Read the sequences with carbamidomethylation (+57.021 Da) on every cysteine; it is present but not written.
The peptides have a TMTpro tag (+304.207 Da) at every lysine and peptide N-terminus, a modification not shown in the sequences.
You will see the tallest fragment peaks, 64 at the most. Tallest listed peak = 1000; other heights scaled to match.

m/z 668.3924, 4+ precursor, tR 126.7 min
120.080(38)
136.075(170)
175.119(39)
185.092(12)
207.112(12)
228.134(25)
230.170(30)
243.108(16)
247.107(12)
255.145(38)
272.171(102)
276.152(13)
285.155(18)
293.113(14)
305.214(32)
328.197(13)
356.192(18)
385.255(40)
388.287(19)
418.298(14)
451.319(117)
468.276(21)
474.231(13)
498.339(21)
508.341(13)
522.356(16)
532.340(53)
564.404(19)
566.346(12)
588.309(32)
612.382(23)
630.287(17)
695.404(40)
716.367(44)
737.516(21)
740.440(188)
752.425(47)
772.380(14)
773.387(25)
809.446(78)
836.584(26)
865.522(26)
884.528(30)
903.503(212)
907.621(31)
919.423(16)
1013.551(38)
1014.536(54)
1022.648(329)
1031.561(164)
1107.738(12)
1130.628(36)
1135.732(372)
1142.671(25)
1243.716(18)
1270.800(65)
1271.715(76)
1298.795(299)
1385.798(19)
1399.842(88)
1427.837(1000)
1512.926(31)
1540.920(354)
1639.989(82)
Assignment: KVADLYELVQYAGNIIPR, 0.99
Mods: only the fixed ones | Formula: C111[13C]14H202N26[15N]4O33 | Calculated monoisotopic mass: 2669.5402 Da | Mass error: +0.1 ppm | Bond coverage: 16 of 17 | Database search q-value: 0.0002 | Order taken from the database: A12-G13
What each peak is: 136.08 imm(Y), 175.12 y1+, 228.13 internal VQ, 243.11 internal AGN, 255.15 y2-NH3+, 272.17 y2+, 285.16 internal GNI, 293.11 internal YE, 305.21 cleaved tag, 356.19 internal AGNI, 385.26 y3+, 498.34 y4+, 612.38 y5+, 737.52 b1+, 740.44 y7+, 836.58 b2+, 884.53 b10++, 903.50 y8+, 907.62 b3+, 1014.54 y9-NH3+, 1022.65 b4+, 1031.56 y9+, 1107.74 a5+, 1130.63 y10+, 1135.73 b5+, 1243.72 y11+, 1270.80 a6+, 1298.80 b6+, 1399.84 a7+, 1427.84 b7+, 1512.93 a8+, 1540.92 b8+, 1639.99 b9+

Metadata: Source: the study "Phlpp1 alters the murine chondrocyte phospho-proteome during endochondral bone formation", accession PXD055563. Source organism: Mus musculus. Experimental condition: material: chondrocytes; extract: total protein (unenriched); fraction: 01. Digestion was done with trypsin. Instrument = Orbitrap Fusion Lumos.